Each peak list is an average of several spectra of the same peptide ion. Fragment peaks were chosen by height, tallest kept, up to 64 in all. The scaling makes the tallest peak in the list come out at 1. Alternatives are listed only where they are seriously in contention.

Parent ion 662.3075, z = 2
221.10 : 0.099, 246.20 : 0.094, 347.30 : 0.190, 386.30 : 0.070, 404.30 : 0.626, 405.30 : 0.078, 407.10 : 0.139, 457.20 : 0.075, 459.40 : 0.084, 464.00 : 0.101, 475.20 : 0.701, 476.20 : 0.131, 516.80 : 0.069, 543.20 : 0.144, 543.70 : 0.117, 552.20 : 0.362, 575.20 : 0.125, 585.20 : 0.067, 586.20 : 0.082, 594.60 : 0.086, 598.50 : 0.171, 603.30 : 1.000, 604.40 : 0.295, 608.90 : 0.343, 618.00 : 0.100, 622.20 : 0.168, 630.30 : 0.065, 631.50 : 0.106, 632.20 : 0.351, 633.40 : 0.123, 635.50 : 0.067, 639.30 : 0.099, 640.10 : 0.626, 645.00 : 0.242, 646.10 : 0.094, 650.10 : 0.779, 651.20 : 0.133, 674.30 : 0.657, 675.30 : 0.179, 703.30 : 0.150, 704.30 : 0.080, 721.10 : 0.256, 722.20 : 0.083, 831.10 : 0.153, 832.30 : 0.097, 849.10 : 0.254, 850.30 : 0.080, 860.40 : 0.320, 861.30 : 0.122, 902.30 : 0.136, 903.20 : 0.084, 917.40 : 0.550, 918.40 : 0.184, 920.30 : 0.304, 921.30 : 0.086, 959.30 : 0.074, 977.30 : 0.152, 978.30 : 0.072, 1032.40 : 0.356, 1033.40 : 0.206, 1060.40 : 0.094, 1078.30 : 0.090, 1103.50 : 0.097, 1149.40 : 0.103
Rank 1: GYADGWAQAGTAR
Confidence: confident, 99%
Could also be: -
Modifications: none
Theoretical neutral mass: 1322.6004 Da
Bonds covered: 11 of 12
Organism: Escherichia coli
Order not fixed by the main ion series: G1-Y2
Fragment annotation:
- b2+, 221.10
- y2+, 246.20
- y4-H2O+, 386.30
- y4+, 404.30
- y4+ 13C, 405.30
- b4+, 407.10
- y5-H2O+, 457.20
- y9++, 459.40
- b5+, 464.00
- y5+, 475.20
- y5+ 13C, 476.20
- y10++, 516.80
- y11++, 552.20
- y6-H2O+, 585.20
- y6-NH3+, 586.20
- y6+, 603.30
- y6+ 13C, 604.40
- a6+, 622.20
- b6-H2O+, 632.20
- b6+, 650.10
- b6+ 13C, 651.20
- y7+, 674.30
- y7+ 13C, 675.30
- b7-H2O+, 703.30
- b7-H2O+ 13C, 704.30
- b7+, 721.10
- b7+ 13C, 722.20
- y8+, 860.40
- y8+ 13C, 861.30
- b9-H2O+, 902.30
- b9-H2O+ 13C, 903.20
- y9+, 917.40
- y9+ 13C, 918.40
- b9+, 920.30
- b9+ 13C, 921.30
- b10-H2O+, 959.30
- b10+, 977.30
- b10+ 13C, 978.30
- y10+, 1032.40
- y10+ 13C, 1033.40
- b11-H2O+, 1060.40
- b11+, 1078.30
- y11+, 1103.50
- b12+, 1149.40

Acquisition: Material from Escherichia coli was analysed. Which fragmentation method? CID. Fragment tolerance: 0.5 m/z.